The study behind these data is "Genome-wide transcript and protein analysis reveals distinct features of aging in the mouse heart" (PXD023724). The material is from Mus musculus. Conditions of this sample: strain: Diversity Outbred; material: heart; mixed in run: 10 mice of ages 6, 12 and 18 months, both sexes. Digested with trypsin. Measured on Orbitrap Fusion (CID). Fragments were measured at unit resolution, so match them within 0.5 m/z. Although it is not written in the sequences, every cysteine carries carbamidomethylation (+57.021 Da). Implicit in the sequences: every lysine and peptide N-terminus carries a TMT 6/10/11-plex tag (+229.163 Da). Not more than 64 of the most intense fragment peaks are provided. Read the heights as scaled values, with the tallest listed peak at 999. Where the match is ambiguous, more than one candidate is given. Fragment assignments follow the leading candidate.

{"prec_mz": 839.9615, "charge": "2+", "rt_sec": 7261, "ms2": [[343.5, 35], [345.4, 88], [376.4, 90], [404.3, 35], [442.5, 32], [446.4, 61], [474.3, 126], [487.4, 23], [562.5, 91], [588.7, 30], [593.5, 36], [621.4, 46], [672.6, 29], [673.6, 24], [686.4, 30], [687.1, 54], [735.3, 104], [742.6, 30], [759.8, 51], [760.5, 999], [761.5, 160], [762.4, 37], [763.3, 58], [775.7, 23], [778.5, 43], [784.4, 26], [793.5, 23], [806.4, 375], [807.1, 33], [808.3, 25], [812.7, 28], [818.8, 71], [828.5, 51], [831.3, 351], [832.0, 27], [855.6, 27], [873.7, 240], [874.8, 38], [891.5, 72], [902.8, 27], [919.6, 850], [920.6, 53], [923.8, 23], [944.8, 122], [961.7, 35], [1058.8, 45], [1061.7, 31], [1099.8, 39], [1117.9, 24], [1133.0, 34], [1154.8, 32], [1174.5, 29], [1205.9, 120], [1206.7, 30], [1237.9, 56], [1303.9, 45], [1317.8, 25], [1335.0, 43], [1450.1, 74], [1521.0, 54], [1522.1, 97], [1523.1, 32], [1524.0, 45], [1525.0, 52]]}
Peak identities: 376.4 -> y1 | 562.5 -> y2 | 760.5 -> y4 | 873.7 -> y5 | 944.8 -> y6 | 1058.8 -> y7 | 1205.9 -> y8 | 1335.0 -> y9 | 345.4 -> b1 | 474.3 -> b2 | 621.4 -> b3 | 735.3 -> b4 | 806.4 -> b5 | 919.6 -> b6 | 1117.9 -> b8 | 1303.9 -> b9 | 742.6 -> y4-H2O | 855.6 -> y5-H2O | 1317.8 -> y9-NH3 | 1099.8 -> b8-H2O | 446.4 -> a2 | 593.5 -> a3 | 778.5 -> a5 | 831.3 -> parent-H2O++ | 761.5 -> y4 M+1 | 874.8 -> y5 M+1 | 920.6 -> b6 M+1 | 1206.7 -> y8 M+1
Best candidate: DEFNALPTWK
Chance of being right: 0.99
Modifications: only the fixed ones; Chemical formula: C73[13C]8H121N15[15N]2O21; Share of listed intensity explained: 75%; Cleavages seen: 8 of 9; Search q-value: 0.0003; Taxon: Mus musculus; Observed mass: 1677.908 Da; Order not shown by the fragments: P7-T8